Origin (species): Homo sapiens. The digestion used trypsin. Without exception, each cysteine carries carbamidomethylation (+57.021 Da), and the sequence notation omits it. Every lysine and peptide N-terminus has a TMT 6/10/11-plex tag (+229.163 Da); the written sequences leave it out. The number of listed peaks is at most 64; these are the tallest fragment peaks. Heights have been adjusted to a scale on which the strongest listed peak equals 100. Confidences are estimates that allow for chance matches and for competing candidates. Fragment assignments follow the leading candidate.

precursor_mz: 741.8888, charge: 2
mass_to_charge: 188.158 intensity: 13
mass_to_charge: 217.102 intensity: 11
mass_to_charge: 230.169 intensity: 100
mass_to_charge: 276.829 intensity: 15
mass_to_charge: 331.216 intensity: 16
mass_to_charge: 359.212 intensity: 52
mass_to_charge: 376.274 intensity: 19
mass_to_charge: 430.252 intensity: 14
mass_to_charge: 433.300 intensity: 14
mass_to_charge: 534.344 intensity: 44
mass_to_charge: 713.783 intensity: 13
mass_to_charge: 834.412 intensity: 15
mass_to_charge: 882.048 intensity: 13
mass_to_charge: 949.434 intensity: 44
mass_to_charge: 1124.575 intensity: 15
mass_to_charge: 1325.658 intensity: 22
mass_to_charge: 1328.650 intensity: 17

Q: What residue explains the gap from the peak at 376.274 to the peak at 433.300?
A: Observed 57.026, residue mass 57.021, matched to glycine (G).

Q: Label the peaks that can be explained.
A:
  230.17 whole tag
  331.22 a1
  359.21 b1
  376.27 y1
  430.25 b2
  433.30 y2
  534.34 y3
  834.41 b6
  949.43 b7
  1124.58 y9

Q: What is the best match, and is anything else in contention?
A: EASSTQ[Deamidated]DTGK (confidence 0.95)

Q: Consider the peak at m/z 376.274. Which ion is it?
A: The peak at m/z 376.274 is assigned to y1, which represents the last residue (K), charge 1+.

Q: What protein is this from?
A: Tyrosine-protein kinase CSK (CSK, P41240), residues 338 to 347.

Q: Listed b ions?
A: b1, b2, b6 and b7.